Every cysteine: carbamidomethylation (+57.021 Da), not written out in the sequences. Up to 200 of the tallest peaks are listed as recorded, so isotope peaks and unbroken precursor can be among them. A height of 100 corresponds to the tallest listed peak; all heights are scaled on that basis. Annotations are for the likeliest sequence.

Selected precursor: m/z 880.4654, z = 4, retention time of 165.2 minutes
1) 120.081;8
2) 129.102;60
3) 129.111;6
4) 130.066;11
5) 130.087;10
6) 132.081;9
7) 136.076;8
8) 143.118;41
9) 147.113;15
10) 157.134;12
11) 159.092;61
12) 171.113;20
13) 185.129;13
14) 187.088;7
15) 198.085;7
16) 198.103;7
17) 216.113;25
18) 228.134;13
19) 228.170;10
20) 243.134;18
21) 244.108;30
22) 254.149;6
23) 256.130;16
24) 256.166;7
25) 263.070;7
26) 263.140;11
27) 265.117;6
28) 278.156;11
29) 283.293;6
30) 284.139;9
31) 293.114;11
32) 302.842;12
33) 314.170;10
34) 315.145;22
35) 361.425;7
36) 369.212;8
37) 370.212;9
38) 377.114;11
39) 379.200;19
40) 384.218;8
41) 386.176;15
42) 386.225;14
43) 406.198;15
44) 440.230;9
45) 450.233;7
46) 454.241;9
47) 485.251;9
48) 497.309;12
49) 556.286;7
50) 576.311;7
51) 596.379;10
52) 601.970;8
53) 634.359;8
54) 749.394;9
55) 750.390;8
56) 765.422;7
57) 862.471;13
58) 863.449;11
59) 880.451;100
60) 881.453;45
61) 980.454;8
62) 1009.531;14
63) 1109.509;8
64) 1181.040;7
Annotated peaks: 147.11 (y1 +K), 278.16 (y2 +M), 379.20 (y3 +T), 450.23 (y4 +A), 634.36 (y6 +AL), 749.39 (y7 +D), 862.47 (y8 +I), 1009.53 (y9 +F), 171.11 (b2 +AV), 228.13 (b3 +G), 485.25 (b5 +WA), 556.29 (b6 +A), 129.10 (y1-18), 130.09 (y1-17), 143.12 (a2), 256.13 (internal PGT), 256.17 (internal AAL), 314.17 (internal ALE), 315.15 (internal GWA), 369.21 (internal PGTI), 406.20 (internal LEY), 120.08 (Imm-F), 136.08 (Imm-Y), 159.09 (Imm-W)
Possible peptides:
1. AVGWAALEYVKPGTIVGVGTGSTASHFIDALATMK (fairly confident, 90%)
Modifications: none | Precursor mass error: +1.3 ppm | Backbone bonds with an ion: 12 of 34 | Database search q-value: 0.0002 | Source protein: Ribose-5-phosphate isomerase A (rpiA, B4F0Q0) | Observed mass: 3517.832 Da | Order not fixed by the main ion series: A1-V2, W4-A5, L7-H26, A30-L31

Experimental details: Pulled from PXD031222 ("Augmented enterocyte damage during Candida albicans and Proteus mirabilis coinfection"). Species in the dataset: Candida albicans and Proteus mirabilis HI4320. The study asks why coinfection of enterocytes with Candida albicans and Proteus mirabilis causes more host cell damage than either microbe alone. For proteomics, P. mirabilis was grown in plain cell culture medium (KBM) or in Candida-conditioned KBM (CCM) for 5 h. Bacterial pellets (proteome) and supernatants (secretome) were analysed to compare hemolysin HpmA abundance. Experimental condition: strain: HI4320; medium: KBM cell culture medium; treatment: none (unconditioned medium); time: 5 h. Enzyme: trypsin. Spectra were acquired on Q Exactive HF.